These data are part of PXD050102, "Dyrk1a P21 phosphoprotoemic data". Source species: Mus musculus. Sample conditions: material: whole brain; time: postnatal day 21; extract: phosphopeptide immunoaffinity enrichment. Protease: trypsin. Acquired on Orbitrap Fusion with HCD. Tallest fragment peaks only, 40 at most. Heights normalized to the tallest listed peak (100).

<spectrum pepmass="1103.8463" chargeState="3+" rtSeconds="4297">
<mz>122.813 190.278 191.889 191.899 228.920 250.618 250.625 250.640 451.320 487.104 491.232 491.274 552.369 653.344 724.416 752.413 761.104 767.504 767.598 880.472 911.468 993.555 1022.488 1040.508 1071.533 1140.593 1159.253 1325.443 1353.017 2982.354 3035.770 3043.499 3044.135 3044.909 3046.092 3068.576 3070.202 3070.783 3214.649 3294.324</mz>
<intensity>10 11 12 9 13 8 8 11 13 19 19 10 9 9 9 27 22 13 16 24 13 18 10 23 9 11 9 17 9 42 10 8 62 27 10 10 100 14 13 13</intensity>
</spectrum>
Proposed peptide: [TMTpro]-SSSSVQLM[Oxidation]ES[Phospho]SESTNTTIEDEDTK[TMTpro], speculative; or [TMTpro]-SSSSVQLM[Oxidation]ESS[Phospho]ESTNTTIEDEDTK[TMTpro], speculative; or [TMTpro]-SSSSVQLM[Oxidation]ESSES[Phospho]TNTTIEDEDTK[TMTpro], speculative; or [TMTpro]-SSSSVQLM[Oxidation]ESSESTNT[Phospho]TIEDEDTK[TMTpro], speculative
Too few site-determining ions to place the modification firmly.
Observed mass: 3308.517 Da
Fragment matches for the first candidate: {"752.413": "b5", "880.472": "b6", "1040.508": "y6", "993.555": "b7", "911.468": "y5", "451.320": "y1", "1140.593": "b8", "653.344": "b4", "724.416": "a5", "552.369": "y2"}